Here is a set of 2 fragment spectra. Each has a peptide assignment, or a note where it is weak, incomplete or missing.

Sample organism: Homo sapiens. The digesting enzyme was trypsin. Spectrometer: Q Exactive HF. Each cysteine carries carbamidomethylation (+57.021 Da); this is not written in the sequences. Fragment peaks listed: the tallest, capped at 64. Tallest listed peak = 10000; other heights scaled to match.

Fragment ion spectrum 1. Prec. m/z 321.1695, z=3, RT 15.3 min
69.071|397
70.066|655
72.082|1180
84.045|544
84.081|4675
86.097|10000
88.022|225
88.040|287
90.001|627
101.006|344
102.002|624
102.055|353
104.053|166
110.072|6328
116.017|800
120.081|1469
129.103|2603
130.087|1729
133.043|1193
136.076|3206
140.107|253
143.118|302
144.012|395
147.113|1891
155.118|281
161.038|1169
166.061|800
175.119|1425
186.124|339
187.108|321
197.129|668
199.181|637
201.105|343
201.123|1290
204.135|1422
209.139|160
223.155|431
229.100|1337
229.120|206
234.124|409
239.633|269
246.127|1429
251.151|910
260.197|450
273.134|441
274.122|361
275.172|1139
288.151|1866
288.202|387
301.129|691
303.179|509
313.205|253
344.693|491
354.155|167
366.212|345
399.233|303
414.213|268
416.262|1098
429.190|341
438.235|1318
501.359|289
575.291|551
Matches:
1. CIIHYAGK, 99%
Monoisotopic mass: 960.4851 Da | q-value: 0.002 | Cleavage: one end was not made by the enzyme
Assigned peaks: 84.081 -> K-17 immonium | 86.097 -> L/I immonium | 110.072 -> H immonium | 129.103 -> y1-18 | 130.087 -> y1-17 | 133.043 -> a1 | 136.076 -> Y immonium | 147.113 -> y1 | 186.124 -> y2-18 | 187.108 -> y2-17 | 204.135 -> y2 | 223.155 -> internal IH-28 | 246.127 -> a2 | 251.151 -> internal IH | 273.134 -> internal HY-28 | 274.122 -> b2 | 275.172 -> y3 | 288.151 -> y5^2+ | 301.129 -> internal HY | 344.693 -> y6^2+ | 414.213 -> internal IHY | 429.190 -> internal HYAG | 438.235 -> y4 | 575.291 -> y5

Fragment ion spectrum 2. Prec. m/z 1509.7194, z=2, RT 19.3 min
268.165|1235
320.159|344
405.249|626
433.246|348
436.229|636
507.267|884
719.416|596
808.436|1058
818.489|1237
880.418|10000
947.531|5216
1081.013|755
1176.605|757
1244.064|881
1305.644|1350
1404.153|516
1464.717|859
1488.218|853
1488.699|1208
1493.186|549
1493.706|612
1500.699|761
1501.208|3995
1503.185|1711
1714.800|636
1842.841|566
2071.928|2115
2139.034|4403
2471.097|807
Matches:
1. ITAFVPNDGCLNFIEENDEVLVAGFGR and a sodium ion in place of a proton (+21.982 Da), position not fixed by the fragments, 40%
2. none of these, 60%
Assigned peaks: 268.165 -> b3-18 | 320.159 -> internal TAF | 405.249 -> a4 | 433.246 -> b4 | 436.229 -> y4 | 507.267 -> y5 | 719.416 -> y7 | 818.489 -> y8 | 880.418 -> b8 | 947.531 -> y9 | 1176.605 -> y11 | 1244.064 -> y22^2+ | 1305.644 -> y12 | 1500.699 -> parent-18^2+ | 1501.208 -> parent-17^2+ | 1842.841 -> b16 | 2071.928 -> b18 | 2139.034 -> y19